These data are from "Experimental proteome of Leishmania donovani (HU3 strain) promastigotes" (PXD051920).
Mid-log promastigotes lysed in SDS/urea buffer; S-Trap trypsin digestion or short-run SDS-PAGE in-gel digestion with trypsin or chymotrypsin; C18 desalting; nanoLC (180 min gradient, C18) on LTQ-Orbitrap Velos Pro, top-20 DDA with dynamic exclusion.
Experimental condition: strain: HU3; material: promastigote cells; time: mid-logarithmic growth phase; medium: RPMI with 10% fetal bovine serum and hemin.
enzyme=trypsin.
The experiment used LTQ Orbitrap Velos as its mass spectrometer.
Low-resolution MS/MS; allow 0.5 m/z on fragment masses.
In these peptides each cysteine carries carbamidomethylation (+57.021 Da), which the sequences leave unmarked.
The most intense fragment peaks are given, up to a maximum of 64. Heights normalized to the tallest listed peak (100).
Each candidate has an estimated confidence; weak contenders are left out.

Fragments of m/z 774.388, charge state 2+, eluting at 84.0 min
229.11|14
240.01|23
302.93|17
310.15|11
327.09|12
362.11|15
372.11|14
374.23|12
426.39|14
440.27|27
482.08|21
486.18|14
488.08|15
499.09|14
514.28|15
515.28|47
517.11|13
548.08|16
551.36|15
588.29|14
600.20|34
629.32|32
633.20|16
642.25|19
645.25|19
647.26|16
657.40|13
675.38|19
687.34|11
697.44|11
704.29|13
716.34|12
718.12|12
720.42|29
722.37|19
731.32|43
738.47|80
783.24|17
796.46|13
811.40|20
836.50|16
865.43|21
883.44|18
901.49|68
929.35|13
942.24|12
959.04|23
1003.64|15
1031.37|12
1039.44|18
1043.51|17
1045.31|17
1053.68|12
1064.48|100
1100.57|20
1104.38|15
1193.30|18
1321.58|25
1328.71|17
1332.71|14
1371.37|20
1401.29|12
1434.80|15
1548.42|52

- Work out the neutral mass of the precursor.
  Evaluating 2 × (m/z − 1.00728) gives 1546.761 Da.

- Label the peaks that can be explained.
    362.11 y4
  738.47 y8
  901.49 y9
  1064.48 y10
  1321.58 y12
  1434.80 y13
  718.12 y13++
  647.26 b5
  720.42 y8-H2O
  883.44 y9-H2O
  629.32 b5-H2O

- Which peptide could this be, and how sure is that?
  ILEQYYSTSTASGK
Certainty: firm